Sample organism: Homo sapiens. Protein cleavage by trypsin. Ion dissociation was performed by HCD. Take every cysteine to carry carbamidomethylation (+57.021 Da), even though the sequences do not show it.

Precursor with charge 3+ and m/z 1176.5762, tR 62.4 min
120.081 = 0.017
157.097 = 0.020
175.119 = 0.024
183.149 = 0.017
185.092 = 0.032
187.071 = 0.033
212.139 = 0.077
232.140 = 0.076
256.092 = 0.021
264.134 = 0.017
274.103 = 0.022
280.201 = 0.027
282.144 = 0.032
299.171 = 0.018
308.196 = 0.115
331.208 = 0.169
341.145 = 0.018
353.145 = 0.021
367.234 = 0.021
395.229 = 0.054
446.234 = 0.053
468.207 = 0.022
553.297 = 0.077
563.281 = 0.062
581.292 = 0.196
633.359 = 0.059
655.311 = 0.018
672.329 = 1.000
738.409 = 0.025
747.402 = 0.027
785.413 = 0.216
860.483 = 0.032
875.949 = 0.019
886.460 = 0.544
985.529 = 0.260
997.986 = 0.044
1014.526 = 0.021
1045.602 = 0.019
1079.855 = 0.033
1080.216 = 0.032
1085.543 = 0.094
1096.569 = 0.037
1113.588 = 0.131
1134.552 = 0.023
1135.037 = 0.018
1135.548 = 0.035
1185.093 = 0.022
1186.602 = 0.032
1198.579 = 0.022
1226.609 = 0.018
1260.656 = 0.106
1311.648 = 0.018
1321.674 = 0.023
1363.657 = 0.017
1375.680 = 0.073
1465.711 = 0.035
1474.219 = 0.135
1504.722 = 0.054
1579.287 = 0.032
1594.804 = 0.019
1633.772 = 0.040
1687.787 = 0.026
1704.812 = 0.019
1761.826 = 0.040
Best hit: GESPPLPLDNLGKEFTAGAEEDFQVTLPEDVGR
How sure: firm, 99%
PTMs: none
Chemical formula: C155H239N39O55
Precursor mass error: -1.0 ppm
Matched intensity: 86%
Backbone bonds with an ion: 21 of 32
Taxon: Homo sapiens
Residues whose order the peaks leave open: G1-E2, P7-F15, T16-A17, P28-E29
Peak identities:
120.081 = 0.017 [F immonium]
157.097 = 0.020 [int(VG)]
175.119 = 0.024 [y1]
183.149 = 0.017 [n/a]
185.092 = 0.032 [int(SP)]
187.071 = 0.033 [b2]
212.139 = 0.077 [n/a]
232.140 = 0.076 [y2]
256.092 = 0.021 [b3-H2O]
264.134 = 0.017 [int(SPP-H2O)]
274.103 = 0.022 [b3]
280.201 = 0.027 [n/a]
282.144 = 0.032 [int(SPP)]
299.171 = 0.018 [n/a]
308.196 = 0.115 [int(PPL)]
331.208 = 0.169 [y3]
341.145 = 0.018 [n/a]
353.145 = 0.021 [b4-H2O]
367.234 = 0.021 [n/a]
395.229 = 0.054 [int(SPPL)]
446.234 = 0.053 [y4]
468.207 = 0.022 [b5]
553.297 = 0.077 [a6]
563.281 = 0.062 [b6-H2O]
581.292 = 0.196 [b6]
633.359 = 0.059 [int(PPLPLD)]
655.311 = 0.018 [n/a]
672.329 = 1.000 [y6]
738.409 = 0.025 [n/a]
747.402 = 0.027 [n/a]
785.413 = 0.216 [y7]
860.483 = 0.032 [n/a]
875.949 = 0.019 [n/a]
886.460 = 0.544 [y8]
985.529 = 0.260 [y9]
997.986 = 0.044 [n/a]
1014.526 = 0.021 [n/a]
1045.602 = 0.019 [n/a]
1079.855 = 0.033 [n/a]
1080.216 = 0.032 [n/a]
1085.543 = 0.094 [y30(3+)]
1096.569 = 0.037 [y10-NH3]
1113.588 = 0.131 [y10]
1134.552 = 0.023 [n/a]
1135.037 = 0.018 [n/a]
1135.548 = 0.035 [n/a]
1185.093 = 0.022 [n/a]
1186.602 = 0.032 [n/a]
1198.579 = 0.022 [n/a]
1226.609 = 0.018 [n/a]
1260.656 = 0.106 [y11]
1311.648 = 0.018 [n/a]
1321.674 = 0.023 [n/a]
1363.657 = 0.017 [n/a]
1375.680 = 0.073 [y12]
1465.711 = 0.035 [y27-NH3(2+)]
1474.219 = 0.135 [y27(2+)]
1504.722 = 0.054 [y13]
1579.287 = 0.032 [y29(2+)]
1594.804 = 0.019 [b15]
1633.772 = 0.040 [y14]
1687.787 = 0.026 [y15-NH3]
1704.812 = 0.019 [y15]
1761.826 = 0.040 [y16]